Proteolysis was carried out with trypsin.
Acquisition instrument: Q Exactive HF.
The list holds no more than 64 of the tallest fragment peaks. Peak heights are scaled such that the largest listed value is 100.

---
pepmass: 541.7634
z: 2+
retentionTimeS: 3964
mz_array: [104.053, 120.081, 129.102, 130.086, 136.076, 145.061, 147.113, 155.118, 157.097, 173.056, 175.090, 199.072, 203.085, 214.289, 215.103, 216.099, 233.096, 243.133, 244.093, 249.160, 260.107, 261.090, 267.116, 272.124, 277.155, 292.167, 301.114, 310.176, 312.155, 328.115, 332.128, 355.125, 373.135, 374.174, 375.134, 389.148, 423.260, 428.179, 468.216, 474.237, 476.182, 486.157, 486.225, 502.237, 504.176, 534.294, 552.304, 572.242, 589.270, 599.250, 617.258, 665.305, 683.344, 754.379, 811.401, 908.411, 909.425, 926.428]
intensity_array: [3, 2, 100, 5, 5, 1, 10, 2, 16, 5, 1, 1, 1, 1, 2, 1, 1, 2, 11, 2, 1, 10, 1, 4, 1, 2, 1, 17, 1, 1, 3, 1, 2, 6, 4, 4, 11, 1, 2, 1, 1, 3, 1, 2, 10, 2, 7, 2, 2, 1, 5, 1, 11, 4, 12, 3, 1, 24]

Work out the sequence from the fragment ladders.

The precursor, m/z 541.7634 with charge state 2+, has neutral mass 1081.512 Da.

y ladder, starting at 19.018 for water plus a proton, read from the C-terminus:
y1 147.113: +128.095 = K
y2 310.176: +163.063 = Y
y3 423.260: +113.084 = L/I
y4 552.304: +129.044 = E
y5 683.344: +131.040 = M
y6 754.379: +71.035 = A
y7 811.401: +57.022 = G
y8 926.428: +115.027 = D
Gap from the last y ion to MH+: 156.09 = a mass that would fit R, or G + V

b-ion series, N-terminus onward, starting at 1.007 (a proton):
b ion 157.097: +156.090 = a mass that would fit R, or G + V
b ion 272.124: +115.027 = D

Together the steps give {156.090}DGAMELYK, with each open stretch written as its mass. Any L could be I.

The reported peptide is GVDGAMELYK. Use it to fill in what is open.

GV accounts for the 156.090 gap (calc. 156.090).
Peptide mass: 1081.511 Da (calculated).

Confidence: very strong
Explained peaks: 147.113 y1; 310.176 y2; 423.260 y3; 552.304 y4; 683.344 y5; 754.379 y6; 811.401 y7; 926.428 y8; 157.097 b2; 272.124 b3; 130.086 y1-17; 292.167 y2-18; 534.294 y4-18; 908.411 y8-18; 129.102 a2; 145.061 internal DG-28; 173.056 internal DG; 175.090 internal AM-28; 203.085 internal AM; 215.103 internal VD; 233.096 internal ME-28; 243.133 internal EL; 244.093 internal DGA; 249.160 internal LY-28; 260.107 internal GAM; 261.090 internal ME; 277.155 internal LY; 332.128 internal AME; 374.174 internal MEL; 375.134 internal DGAM; 389.148 internal GAME; 104.053 imm. M; 136.076 imm. Y